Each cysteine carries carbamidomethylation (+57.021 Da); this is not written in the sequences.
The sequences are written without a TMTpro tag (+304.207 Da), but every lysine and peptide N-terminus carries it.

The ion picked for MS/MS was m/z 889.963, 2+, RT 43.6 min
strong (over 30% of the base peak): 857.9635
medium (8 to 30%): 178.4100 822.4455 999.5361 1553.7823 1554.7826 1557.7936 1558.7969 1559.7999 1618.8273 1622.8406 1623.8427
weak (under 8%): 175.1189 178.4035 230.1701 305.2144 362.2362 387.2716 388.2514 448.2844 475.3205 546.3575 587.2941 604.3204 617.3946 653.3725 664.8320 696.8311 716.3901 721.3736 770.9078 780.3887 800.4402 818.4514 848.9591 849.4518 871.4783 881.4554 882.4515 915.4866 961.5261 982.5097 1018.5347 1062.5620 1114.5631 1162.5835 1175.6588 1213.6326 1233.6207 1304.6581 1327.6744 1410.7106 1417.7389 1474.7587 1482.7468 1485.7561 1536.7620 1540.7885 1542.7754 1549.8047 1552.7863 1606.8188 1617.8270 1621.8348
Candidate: M(+15.99)NVDQAFHELVR, 90%
Elemental formula: C71[13C]7H124N20[15N]2O23S; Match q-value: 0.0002; Species: Homo sapiens; Measured neutral mass: 1777.911 Da; Order taken from the database: H8-E9, L10-V11
Interpreted peaks: 175.12 y(1) +R | 387.27 y(3) +LV | 653.37 y(5) +HE | 800.44 y(6) +F | 871.48 y(7) +A | 999.54 y(8) +Q | 1114.56 y(9) +D | 1213.63 y(10) +V | 1327.67 y(11) +N | 780.39 b(4) | 696.83 b(9)^2 | 982.51 y(8)-NH3 | 716.39 b(4)-CH4SO | 915.49 b(6)-CH4SO | 857.96 precursor-CH4SO^2 | 881.46 precursor-NH3^2 | 305.21 intact tag

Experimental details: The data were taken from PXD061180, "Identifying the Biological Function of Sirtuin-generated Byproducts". The sample was sourced from Homo sapiens. Sample details: strain: HCT116; material: cell lysate; extract: soluble fraction after 48-58 °C heat gradient; multiplexed treatments: water control, O-acetyl-ADP-ribose, ADP-ribose, nicotinamide, NAD, AMP (1 mM each). Cleaved with trypsin. Instrument used: Orbitrap Fusion Lumos. Fragmentation used: HCD.